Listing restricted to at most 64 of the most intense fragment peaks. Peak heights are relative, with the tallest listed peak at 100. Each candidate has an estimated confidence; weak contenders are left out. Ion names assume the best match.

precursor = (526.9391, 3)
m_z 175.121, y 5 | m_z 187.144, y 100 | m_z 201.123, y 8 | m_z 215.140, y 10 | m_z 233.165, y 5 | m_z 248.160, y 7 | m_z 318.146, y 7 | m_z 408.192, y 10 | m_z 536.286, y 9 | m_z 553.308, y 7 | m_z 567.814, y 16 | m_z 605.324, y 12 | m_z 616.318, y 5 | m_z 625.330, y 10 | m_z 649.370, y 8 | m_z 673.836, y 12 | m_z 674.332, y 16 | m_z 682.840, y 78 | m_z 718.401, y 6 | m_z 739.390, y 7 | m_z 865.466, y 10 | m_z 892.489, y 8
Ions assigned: 248.160 (y2), 408.192 (y3), 536.286 (y4), 649.370 (y5), 892.489 (y7), 567.814 (y9++), 625.330 (y10++), 682.840 (y11++), 739.390 (y12++), 215.140 (b2), 616.318 (y10-H2O++), 673.836 (y11-H2O++), 674.332 (y11-NH3++), 187.144 (a2)
Candidates:
  TIDDLEDKLKC[Carbamidomethyl]TK - confident, 99%
Mods: carbamidomethylation on C11 | Elemental formula: C66H115N17O25S | Precursor error: -1.0 ppm | Explained intensity: 83% | Bond coverage: 9 of 12 | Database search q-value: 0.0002 | Neutral mass: 1577.795 Da | Order not fixed by the main ion series: L5-E6, D7-K8, T12-K13

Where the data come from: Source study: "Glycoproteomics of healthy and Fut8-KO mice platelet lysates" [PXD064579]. Origin (species): Mus musculus. The sample: material: platelet lysate; extract: HILIC glycopeptide enrichment of tryptic peptides. The peptides come from proteins digested with trypsin. Data were collected with HCD fragmentation on Orbitrap Exploris 480.